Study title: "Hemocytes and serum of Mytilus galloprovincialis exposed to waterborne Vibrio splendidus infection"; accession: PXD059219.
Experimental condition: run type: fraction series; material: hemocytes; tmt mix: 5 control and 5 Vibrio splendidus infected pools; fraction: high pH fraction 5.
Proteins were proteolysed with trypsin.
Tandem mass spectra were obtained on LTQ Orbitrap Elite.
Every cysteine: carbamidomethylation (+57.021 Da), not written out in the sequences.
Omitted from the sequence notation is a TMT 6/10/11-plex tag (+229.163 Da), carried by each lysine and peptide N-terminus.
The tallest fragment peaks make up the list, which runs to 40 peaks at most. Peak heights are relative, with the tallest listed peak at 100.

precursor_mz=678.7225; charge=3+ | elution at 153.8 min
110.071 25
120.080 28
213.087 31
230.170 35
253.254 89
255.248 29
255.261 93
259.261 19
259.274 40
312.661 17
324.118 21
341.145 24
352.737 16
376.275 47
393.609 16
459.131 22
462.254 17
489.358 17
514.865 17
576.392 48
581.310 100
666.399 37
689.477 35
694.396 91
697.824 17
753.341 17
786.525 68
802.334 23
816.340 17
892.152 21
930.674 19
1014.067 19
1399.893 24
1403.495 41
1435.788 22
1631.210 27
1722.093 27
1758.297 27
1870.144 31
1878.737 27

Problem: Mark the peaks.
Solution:
376.28 y1 +K
489.36 y2 +L
576.39 y3 +S
689.48 y4 +L
786.53 y5 +P
581.31 b3 +SYT
694.40 b4 +L
462.25 b2-18
666.40 a4
341.15 int PQD
230.17 whole tag

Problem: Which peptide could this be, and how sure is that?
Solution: SYTLPQDVDPLSLK [confident]

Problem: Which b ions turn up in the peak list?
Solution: b3 and b4.

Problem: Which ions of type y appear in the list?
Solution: y1, y2, y3, y4 and y5.

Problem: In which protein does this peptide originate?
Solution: SHSP domain-containing protein (MGAL_10B047639, A0A8B6BF70), residues 134 to 147 (not unique: other genes encoding it, 1).

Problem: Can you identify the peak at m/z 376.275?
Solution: The ion y1 accounts for m/z 376.275: the last residue (K), charge 1+.